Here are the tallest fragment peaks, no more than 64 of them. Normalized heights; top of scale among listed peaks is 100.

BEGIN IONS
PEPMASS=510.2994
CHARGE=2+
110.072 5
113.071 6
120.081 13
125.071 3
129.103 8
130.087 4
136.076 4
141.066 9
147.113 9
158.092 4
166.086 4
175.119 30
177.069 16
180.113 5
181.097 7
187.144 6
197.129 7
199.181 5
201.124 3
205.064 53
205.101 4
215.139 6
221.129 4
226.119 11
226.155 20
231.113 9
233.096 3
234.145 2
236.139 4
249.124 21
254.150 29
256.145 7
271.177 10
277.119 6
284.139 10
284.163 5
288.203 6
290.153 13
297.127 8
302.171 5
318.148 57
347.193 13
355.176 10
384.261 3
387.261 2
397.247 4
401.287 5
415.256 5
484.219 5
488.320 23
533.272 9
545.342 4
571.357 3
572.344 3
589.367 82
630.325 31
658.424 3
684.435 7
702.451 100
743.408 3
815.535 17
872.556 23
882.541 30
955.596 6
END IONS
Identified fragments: {"y6": 702.451, "y5": 589.367, "b3": 318.148, "b2": 205.064, "y1": 175.119, "b3-CH4SO": 254.150, "y4": 488.320, "y8": 872.556, "y7": 815.535, "a2": 177.069, "a3": 290.153, "y2-NH3": 271.177, "b2-CH4SO": 141.066, "internal IT-H2O": 197.129, "y6-H2O": 684.435, "internal IT": 215.139, "internal IT-CO": 187.144, "y2": 288.203, "y3": 401.287, "internal ITS": 302.171, "internal ITS-H2O": 284.163, "internal LITS": 415.256, "y1-NH3": 158.092, "y3-NH3": 384.261, "y5-H2O": 571.357, "internal SL": 201.124, "y5-NH3": 572.344}
Shortlist:
#1 M(+15.99)GLITSLIR (firm, 99%)
PTMs: oxidation on M1
Molecular formula: C44H82N12O13S
Monoisotopic mass: 1018.5845 Da
Error: -0.2 ppm
Explained intensity: 64%
Residues the ladder does not order: none

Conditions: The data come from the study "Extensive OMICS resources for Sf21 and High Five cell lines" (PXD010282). Species listed for the study: Spodoptera frugiperda and Trichoplusia ni. Conditions of this sample: strain: Sf21; material: cells; extract: tryptic peptides, high pH reversed-phase prefractionated; method: MaxQuant Andromeda peak list, HCD FTMS. Protein digestion was performed with trypsin. Processing: isotope clusters collapsed and converted to charge 1; other peaks left as measured.